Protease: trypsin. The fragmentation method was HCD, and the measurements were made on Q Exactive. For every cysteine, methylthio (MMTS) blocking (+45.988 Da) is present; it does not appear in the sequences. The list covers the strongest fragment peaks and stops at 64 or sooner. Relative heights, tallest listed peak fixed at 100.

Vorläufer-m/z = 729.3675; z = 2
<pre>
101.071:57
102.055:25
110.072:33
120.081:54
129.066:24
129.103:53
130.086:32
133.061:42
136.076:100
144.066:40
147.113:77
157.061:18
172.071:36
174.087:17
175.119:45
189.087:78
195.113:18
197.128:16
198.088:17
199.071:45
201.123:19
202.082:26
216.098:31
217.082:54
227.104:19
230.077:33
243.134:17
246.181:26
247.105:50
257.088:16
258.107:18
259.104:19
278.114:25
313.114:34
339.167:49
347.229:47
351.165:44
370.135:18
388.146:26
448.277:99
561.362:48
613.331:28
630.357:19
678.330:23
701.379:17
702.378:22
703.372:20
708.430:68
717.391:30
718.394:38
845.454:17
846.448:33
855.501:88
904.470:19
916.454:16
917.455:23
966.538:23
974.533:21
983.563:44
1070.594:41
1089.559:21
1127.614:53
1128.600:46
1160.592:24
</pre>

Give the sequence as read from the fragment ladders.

Neutral precursor mass: 1456.720 Da, from m/z 729.3675 at charge 2+.

y ions read from the C-terminal end; the starting point is water plus a proton (19.018):
y1 147.113: +128.095 = K
y2 246.181: +99.068 = V
y3 347.229: +101.048 = T
y4 448.277: +101.048 = T
y5 561.362: +113.085 = L/I
y6 708.430: +147.068 = F
y7 855.501: +147.071 = F
y8 983.563: +128.062 = Q
y9 1070.594: +87.031 = S
y10 1127.614: +57.020 = G
Interval from the last y ion to the full peptide (MH+): 330.11 = a gap (residues unknown)

With a proton (1.007) as the starting point, the b ladder from the N-terminus reads:
b2 217.082: +216.075 = a gap consistent with D + T, or E + S
b4 388.146: +171.064 = a gap consistent with G + N

From b 217.082, y 1127.614 and the neutral mass: 114.04 = N

Together the steps give {216.075}NGSQFFLTTVK, with each open stretch written as its mass. L = Leu or Ile.

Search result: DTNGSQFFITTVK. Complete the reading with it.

The gap of 216.075 is DT, calculated 216.075.
The whole peptide comes to 1456.720 Da, against 1456.720 measured.

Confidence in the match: confident, 99%
Marked peaks: immonium Q 101.071, immonium F 120.081, y1-H2O 129.103, y1-NH3 130.086, y1 147.113, int. NG 172.071, a2 189.087, int. TN-H2O 198.088, b2-H2O 199.071, int. TV 201.123, int. TN 216.098, b2 217.082, y2 246.181, int. NGS 259.104, b3-H2O 313.114, y3 347.229, b4-H2O 370.135, b4 388.146, y4 448.277, y5 561.362, y6 708.430, y7 855.501, y8-NH3 966.538, y8 983.563, y9 1070.594, y10 1127.614